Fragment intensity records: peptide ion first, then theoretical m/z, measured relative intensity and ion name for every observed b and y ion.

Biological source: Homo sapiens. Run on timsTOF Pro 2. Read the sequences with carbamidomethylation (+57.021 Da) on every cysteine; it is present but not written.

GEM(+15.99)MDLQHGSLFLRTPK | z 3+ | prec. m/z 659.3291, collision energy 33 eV
[244.166 8] "y2"|[334.107 28] "b3"|[437.779 43] "y7 2+"|[479.691 37] "b8 2+"|[578.335 40] "y10 2+"|[580.174 18] "b5"|[614.398 3] "y5"|[642.365 51] "y11 2+"|
[698.907 100] "y12 2+"|[756.420 44] "y13 2+"|[761.467 32] "y6"|[821.940 56] "y14 2+"|[866.911 47] "b15 2+"|[874.551 35] "y7"|[895.458 25] "y15 2+"|[961.583 13] "y8"|
[1018.604 18] "y9"|[1155.663 21] "y10"|[1215.513 12] "b11"|[1283.722 16] "y11"

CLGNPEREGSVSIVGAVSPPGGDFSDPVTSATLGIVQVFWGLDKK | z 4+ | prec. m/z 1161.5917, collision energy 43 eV
[643.793 65] "b12 2+"|[746.420 23] "y6"|[749.870 46] "b14 2+"|[778.380 31] "b15 2+"|[802.464 54] "y14 2+"|[813.899 55] "b16 2+"|[827.383 23] "b7"|[863.433 87] "b17 2+"|
[906.949 100] "b18 2+"|[955.475 81] "b19 2+"|[956.425 29] "b8"|[1030.083 37] "y19 2+"|[1199.547 37] "b11"|[1204.647 46] "y22 2+"|[1262.160 43] "y23 2+"|[1286.579 17] "b12"|
[1290.671 32] "y24 2+"|[1319.182 37] "y25 2+"|[1399.663 25] "b13"|[1416.234 32] "y27 2+"|[1459.750 37] "y28 2+"|[1498.732 24] "b14"|[1544.803 25] "y30 2+"|[1573.314 26] "y31 2+"|
[1622.848 45] "y32 2+"

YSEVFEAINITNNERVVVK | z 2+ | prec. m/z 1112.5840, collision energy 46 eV
[479.214 100] "b4"|[755.325 48] "b6"|[826.362 52] "b7"|[843.505 50] "y7"|[939.446 75] "b8"|[1058.595 41] "y9"|[1285.722 17] "y11"

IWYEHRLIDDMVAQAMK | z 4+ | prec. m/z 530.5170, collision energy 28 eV
[278.153 36] "y2"|[300.171 45] "b2"|[349.190 32] "y3"|[443.222 34] "b6 2+"|[477.249 38] "y4"|[499.764 38] "b7 2+"|[548.286 60] "y5"|[556.306 26] "b8 2+"|
[647.354 37] "y6"|[671.333 100] "b10 2+"|[736.853 31] "b11 2+"|[764.392 14] "y13 2+"|[778.395 29] "y7"|[821.906 27] "b13 2+"|[1008.449 27] "y9"|[1226.632 20] "b9"|
[1341.659 7] "b10"|[1472.699 11] "b11"

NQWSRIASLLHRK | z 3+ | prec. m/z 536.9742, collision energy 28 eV
[243.109 24] "b2"|[336.664 24] "b5 2+"|[377.240 37] "y6 2+"|[428.725 29] "b7 2+"|[429.188 22] "b3"|[440.273 50] "y3"|[472.241 41] "b8 2+"|[553.357 37] "y4"|
[590.867 71] "y10 2+"|[653.854 24] "b11 2+"|[666.441 30] "y5"|[672.321 21] "b5"|[683.907 100] "y11 2+"|[731.905 27] "b12 2+"|[747.936 27] "y12 2+"|[753.473 64] "y6"|
[785.405 25] "b6"|[824.510 25] "y7"|[937.594 31] "y8"|[943.474 26] "b8"|[1056.558 33] "b9"|[1169.643 16] "b10"

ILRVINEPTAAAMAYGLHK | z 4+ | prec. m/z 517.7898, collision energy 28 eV
[284.172 37] "y2"|[309.174 46] "y5 2+"|[344.692 3] "y6 2+"|[355.240 3] "b6 2+"|[383.277 27] "b3"|[397.256 13] "y3"|[410.213 56] "y7 2+"|[419.761 7] "b7 2+"|
[445.731 24] "y8 2+"|[454.277 52] "y4"|[468.287 29] "b8 2+"|[481.250 42] "y9 2+"|[482.345 44] "b4"|[516.768 30] "y10 2+"|[518.811 43] "b9 2+"|[567.292 27] "y11 2+"|
[595.429 32] "b5"|[615.819 33] "y12 2+"|[617.341 100] "y5"|[625.367 27] "b12 2+"|[688.378 35] "y6"|[709.472 20] "b6"|[726.406 15] "b14 2+"|[819.418 80] "y7"|
[836.448 17] "b16 2+"|[838.515 14] "b7"|[890.455 33] "y8"|[961.492 15] "y9"|[961.519 23] "b18 2+"|[1032.530 21] "y10"|[1107.652 24] "b10"|[1133.577 11] "y11"|
[1230.630 15] "y12"|[1249.726 17] "b12"

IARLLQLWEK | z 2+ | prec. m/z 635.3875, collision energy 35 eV
[276.155 37] "y2"|[454.314 28] "b4"|[462.235 65] "y3"|[567.398 32] "b5"|[575.319 27] "y4"|[695.456 38] "b6"|[703.377 21] "y5"|[808.540 100] "b7"|
[816.461 39] "y6"|[929.545 11] "y7"|[994.620 41] "b8"|[1085.647 22] "y8"|[1123.662 72] "b9"|[1156.684 4] "y9"

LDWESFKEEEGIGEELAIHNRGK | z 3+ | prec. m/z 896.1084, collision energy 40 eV
[362.714 100] "y6 2+"|[544.240 93] "b4"|[583.817 96] "y10 2+"|[611.337 57] "y5"|[612.328 45] "y11 2+"|[631.272 36] "b5"|[724.421 65] "y6"|[761.902 7] "y14 2+"|
[795.458 67] "y7"|[889.891 83] "b15 2+"|[906.436 58] "b7"|[908.542 41] "y8"|[954.992 71] "y17 2+"|[981.952 34] "b17 2+"|[1028.526 40] "y18 2+"|[1072.043 77] "y19 2+"|
[1136.564 73] "y20 2+"|[1229.604 60] "y21 2+"|[1242.095 83] "b21 2+"|[1393.755 32] "y13"

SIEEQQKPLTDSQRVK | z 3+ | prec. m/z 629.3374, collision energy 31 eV
[330.166 59] "b3"|[366.704 94] "y6 2+"|[422.214 50] "b7 2+"|[522.296 70] "y9 2+"|[586.343 77] "y10 2+"|[617.373 77] "y5"|[635.320 52] "b11 2+"|[650.373 86] "y11 2+"|
[714.402 78] "y12 2+"|[778.923 70] "y13 2+"|[833.448 13] "y7"|[843.421 67] "b7"|[843.444 100] "y14 2+"|[946.532 62] "y8"|[1299.738 22] "y11"

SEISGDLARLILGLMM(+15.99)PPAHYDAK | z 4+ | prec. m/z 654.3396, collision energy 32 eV
[217.082 100] "b2"|[449.725 77] "y8 2+"|[465.238 26] "b9 2+"|[523.242 89] "y9 2+"|[578.322 65] "b11 2+"|[588.762 83] "y10 2+"|[673.815 52] "y12 2+"|[801.389 37] "y7"|
[898.442 61] "y8"|[1045.477 48] "y9"|[1071.066 98] "y19 2+"